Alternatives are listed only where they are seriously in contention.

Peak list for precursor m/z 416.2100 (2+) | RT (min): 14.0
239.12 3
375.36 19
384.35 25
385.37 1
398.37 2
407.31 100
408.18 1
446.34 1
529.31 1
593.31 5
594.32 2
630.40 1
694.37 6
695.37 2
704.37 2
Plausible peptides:
1) HTM[+15.9949]TVAR (very high)
Modifications: oxidation on M3 | Precursor error: -1.7 ppm | Matched intensity: 69% | Cleavages seen: 2 of 6 | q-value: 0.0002 | Protein: Glycerol-3-phosphate dehydrogenase 2 (glpD2, P9WN79) | Protein's organism: Mycobacterium tuberculosis | Neutral mass: 830.405 Da | Residues the ladder does not order: M3-R7
Matched peaks:
- 593.31: y5+
- 694.37: y6+
- 239.12: b2+
- 407.31: precursor-H2O++
- 594.32: y5+ isotope
- 695.37: y6+ isotope

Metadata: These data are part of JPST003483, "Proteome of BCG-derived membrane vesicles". The sample material stems from Mycobacterium tuberculosis variant bovis BCG. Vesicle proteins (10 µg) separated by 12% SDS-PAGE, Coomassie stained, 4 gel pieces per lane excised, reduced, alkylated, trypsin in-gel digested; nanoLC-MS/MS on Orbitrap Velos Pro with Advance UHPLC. Sample details: strain: BCG; material: membrane vesicles; extract: SDS-PAGE in-gel tryptic digest. The proteins had been digested by trypsin. The mass spectrometer was LTQ Orbitrap Velos Pro. Expect fragment mass errors of up to 0.5 m/z.